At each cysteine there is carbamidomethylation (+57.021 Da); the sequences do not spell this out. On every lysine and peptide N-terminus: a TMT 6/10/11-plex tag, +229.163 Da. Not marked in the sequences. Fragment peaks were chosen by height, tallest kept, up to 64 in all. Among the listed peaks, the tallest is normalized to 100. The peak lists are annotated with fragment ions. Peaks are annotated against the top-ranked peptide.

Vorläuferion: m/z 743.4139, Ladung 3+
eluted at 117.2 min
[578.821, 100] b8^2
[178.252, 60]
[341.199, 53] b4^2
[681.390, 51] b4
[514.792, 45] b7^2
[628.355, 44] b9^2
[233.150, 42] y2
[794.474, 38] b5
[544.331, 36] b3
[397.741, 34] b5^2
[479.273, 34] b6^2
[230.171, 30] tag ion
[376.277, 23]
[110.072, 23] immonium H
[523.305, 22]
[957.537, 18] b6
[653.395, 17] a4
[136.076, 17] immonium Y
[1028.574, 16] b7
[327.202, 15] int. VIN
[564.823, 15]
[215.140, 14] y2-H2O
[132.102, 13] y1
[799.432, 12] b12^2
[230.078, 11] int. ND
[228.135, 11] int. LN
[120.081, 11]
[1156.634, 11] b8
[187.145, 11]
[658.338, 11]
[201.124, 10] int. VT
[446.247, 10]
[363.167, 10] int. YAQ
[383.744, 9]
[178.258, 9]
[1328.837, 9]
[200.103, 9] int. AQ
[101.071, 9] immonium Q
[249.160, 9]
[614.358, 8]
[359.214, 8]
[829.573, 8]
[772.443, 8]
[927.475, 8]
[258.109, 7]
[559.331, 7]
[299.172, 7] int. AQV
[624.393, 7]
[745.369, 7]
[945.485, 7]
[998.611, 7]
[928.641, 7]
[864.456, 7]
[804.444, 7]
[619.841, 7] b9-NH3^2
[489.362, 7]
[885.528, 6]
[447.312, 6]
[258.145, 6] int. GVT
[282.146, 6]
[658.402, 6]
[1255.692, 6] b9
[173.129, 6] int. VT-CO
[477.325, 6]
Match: SLNHIYAQVINDELGVTL (0.99)
Chemical formula: C97[13C]4H163N24[15N]O31; Error: +6.6 ppm; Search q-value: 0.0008; From protein: Large ribosomal subunit protein uL18 (rplR, B8G1Y2); Location: 36-53; Taxon: Desulfitobacterium hafniense

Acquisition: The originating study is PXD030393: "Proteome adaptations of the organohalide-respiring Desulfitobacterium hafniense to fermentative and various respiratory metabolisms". Species: Desulfitobacterium hafniense DCB-2. Conditions of this sample: strain: DCB-2; material: cells; extract: OFF-Gel peptide fraction; fraction: 02. The enzyme used for digestion was trypsin. Instrument used: Orbitrap Fusion Lumos. Fragmentation used: HCD.